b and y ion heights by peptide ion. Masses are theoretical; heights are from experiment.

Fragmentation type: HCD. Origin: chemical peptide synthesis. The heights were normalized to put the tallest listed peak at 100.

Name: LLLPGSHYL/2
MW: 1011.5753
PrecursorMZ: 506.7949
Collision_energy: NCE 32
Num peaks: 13
132.102 11 y1
227.175 90 b2
295.165 14 y2
337.169 35 y6^2+
340.259 3 b3
393.711 4 y7^2+
432.224 11 y3
519.256 5 y4
576.278 10 y5
673.330 100 y6
786.414 24 y7
881.488 2 b8
899.499 2 y8

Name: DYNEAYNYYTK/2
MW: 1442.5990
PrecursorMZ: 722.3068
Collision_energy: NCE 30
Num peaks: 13
147.113 14 y1
248.160 26 y2
279.098 39 b2
393.140 23 b3
411.224 35 y3
522.183 14 b4
574.287 23 y4
593.220 7 b5
688.330 42 y5
851.393 96 y6
922.430 100 y7
1051.473 46 y8
1165.516 54 y9

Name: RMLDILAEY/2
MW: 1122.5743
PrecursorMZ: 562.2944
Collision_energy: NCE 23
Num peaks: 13
182.081 62 y1
311.124 20 y2
371.718 17 b6^2+
382.161 11 y3
401.233 2 b3
407.236 38 b7^2+
471.758 20 b8^2+
495.245 4 y4
516.260 3 b4
629.344 23 b5
742.428 69 b6
813.465 100 b7
942.508 98 b8

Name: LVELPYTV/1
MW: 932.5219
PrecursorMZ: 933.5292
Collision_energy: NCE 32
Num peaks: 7
213.160 79 b2
219.134 27 y2
342.202 100 b3
382.197 11 y3
455.286 12 b4
479.250 91 y4
592.334 10 y5

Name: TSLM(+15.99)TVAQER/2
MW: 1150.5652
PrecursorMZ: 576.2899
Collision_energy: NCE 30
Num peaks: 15
175.119 12 y1
189.087 19 b2
302.171 13 b3
304.162 9 y2
425.708 9 y7^2+
432.220 14 y3
449.206 12 b4
482.250 15 y8^2+
503.257 64 y4
550.254 1 b5
602.326 39 y5
703.373 100 y6
850.409 53 y7
963.493 13 y8
1050.525 2 y9

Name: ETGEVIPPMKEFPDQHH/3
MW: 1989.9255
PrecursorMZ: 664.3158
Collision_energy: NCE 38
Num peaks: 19
156.077 100 y1
231.098 6 b2
288.119 13 b3
293.136 10 y2
317.141 1 y5^2+
417.162 5 b4
421.194 7 y3
516.230 1 b5
519.244 3 y8^2+
536.221 4 y4
584.764 3 y9^2+
633.274 33 y5
681.817 26 y11^2+
780.342 11 y6
909.385 5 y7
1037.480 6 y8
1168.520 3 y9
1265.573 7 y10
1362.626 6 y11

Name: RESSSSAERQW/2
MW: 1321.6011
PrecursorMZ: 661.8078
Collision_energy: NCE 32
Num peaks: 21
205.097 14 y1
286.151 16 b2
333.156 11 y2
373.183 3 b3
417.683 2 b8^2+
460.215 6 b4
489.257 37 y3
495.734 100 b9^2+
547.247 10 b5
559.763 49 b10^2+
618.299 4 y4
634.279 16 b6
689.337 7 y5
705.316 33 b7
776.369 8 y6
834.359 57 b8
863.401 8 y7
950.433 9 y8
990.460 7 b9
1037.465 26 y9
1166.507 25 y10

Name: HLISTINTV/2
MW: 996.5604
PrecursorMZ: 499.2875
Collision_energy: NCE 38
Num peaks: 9
110.071 38 imm. H
118.086 14 y1
219.134 32 y2
251.150 100 b2
364.234 53 b3
451.266 11 b4
552.314 35 b5
665.398 11 b6
779.441 8 b7

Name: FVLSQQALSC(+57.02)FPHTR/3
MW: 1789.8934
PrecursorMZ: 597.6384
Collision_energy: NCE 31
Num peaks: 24
175.119 15 y1
207.116 3 y3^2+
247.144 70 b2
255.643 13 y4^2+
276.167 11 y2
329.177 4 y5^2+
360.228 5 b3
409.192 11 y6^2+
413.226 6 y3
452.708 17 y7^2+
509.250 13 y8^2+
510.278 100 y4
544.769 14 y9^2+
608.798 11 y10^2+
657.347 30 y5
672.828 6 y11^2+
716.344 32 y12^2+
772.886 47 y13^2+
774.414 5 b7
817.377 26 y6
904.409 85 y7
1017.493 48 y8
1088.531 38 y9
1216.589 19 y10

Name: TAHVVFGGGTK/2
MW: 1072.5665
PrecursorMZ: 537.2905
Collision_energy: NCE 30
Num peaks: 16
147.113 6 y1
173.092 5 b2
248.160 3 y2
310.151 37 b3
362.203 3 y4
409.219 13 b4
419.225 10 y5
451.248 100 y9^2+
486.767 8 y10^2+
508.288 5 b5
566.293 16 y6
655.356 1 b6
665.362 52 y7
764.430 45 y8
826.421 2 b9
901.489 9 y9

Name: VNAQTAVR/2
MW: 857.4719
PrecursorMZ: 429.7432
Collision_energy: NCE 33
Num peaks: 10
175.119 29 y1
214.119 39 b2
274.187 6 y2
285.156 21 b3
287.669 1 y5^2+
345.224 16 y3
446.272 64 y4
574.331 37 y5
645.368 100 y6
759.411 50 y7